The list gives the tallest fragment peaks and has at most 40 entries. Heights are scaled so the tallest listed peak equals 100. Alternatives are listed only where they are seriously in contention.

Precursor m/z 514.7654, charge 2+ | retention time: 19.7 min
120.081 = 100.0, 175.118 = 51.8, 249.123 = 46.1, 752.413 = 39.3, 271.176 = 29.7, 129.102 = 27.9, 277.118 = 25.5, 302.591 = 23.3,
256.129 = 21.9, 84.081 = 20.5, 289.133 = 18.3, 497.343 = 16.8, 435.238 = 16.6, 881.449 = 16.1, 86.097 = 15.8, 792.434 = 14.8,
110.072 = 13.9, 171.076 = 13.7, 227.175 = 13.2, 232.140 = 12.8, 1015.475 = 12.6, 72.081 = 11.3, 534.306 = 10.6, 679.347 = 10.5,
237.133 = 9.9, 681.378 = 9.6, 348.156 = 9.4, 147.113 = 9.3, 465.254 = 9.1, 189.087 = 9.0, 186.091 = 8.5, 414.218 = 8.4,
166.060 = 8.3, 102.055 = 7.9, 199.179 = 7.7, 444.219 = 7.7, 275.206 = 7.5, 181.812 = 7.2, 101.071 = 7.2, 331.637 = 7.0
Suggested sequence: FEAFVC[Carbamidomethyl]KK (secure, 99%)
Calculated monoisotopic mass: 1027.5161 Da; Share of listed intensity explained: 52%; Source protein: Lysine--tRNA ligase (ASPBRDRAFT_36867, A0A1L9V152); Species: Aspergillus brasiliensis; Neutral mass: 1027.516 Da; Order not fixed by the main ion series: none
Ions assigned: 72.081 (immonium V) | 84.081 (immonium K-NH3) | 102.055 (immonium E) | 120.081 (immonium F) | 129.102 (y1-H2O) | 147.113 (y1) | 249.123 (a2) | 275.206 (y2) | 277.118 (b2) | 289.133 (int. C[Carbamidomethyl]K) | 348.156 (b3) | 435.238 (y3) | 534.306 (y4) | 681.378 (y5) | 752.413 (y6) | 881.449 (y7)

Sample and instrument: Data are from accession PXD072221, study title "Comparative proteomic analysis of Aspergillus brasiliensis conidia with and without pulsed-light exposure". Origin (species): Aspergillus brasiliensis CBS 101740. Sample conditions: strain: CBS 101740; material: conidia; treatment: untreated control; dose: 0 J/cm2. Digest: trypsin. MS/MS acquired on Q Exactive HF.